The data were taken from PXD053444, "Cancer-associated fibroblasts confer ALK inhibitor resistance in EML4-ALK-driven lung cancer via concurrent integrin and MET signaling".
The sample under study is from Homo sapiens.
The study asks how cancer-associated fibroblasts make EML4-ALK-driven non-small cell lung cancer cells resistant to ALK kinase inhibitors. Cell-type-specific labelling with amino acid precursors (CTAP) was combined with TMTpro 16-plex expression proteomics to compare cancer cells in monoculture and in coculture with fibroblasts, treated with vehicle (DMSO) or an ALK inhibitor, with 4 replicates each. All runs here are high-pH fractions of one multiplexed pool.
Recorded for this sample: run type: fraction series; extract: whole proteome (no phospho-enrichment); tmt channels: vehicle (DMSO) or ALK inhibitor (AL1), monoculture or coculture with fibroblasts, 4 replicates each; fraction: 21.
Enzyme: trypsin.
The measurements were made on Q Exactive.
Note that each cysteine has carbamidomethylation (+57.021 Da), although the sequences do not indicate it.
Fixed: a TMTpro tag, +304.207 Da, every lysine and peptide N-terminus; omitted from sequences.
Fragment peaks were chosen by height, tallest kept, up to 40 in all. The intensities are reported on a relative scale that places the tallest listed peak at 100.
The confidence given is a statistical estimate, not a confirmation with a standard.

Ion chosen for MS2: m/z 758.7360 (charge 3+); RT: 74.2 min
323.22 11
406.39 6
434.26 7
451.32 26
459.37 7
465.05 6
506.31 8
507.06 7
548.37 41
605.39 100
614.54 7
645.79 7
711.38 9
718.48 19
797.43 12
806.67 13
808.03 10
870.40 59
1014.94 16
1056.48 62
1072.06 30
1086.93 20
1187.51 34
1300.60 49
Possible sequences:
1) EFCEWMIQQIGPK (99%)
Molecular formula: C91[13C]14H162N20[15N]4O27S2
Monoisotopic mass: 2273.1834 Da
Precursor error: +1.2 ppm
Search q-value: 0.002
Organism: Homo sapiens
Peak annotations: 451.32 y1, 548.37 y2, 605.39 y3, 718.48 y4, 434.26 b1, 870.40 b4, 1056.48 b5, 1187.51 b6, 1300.60 b7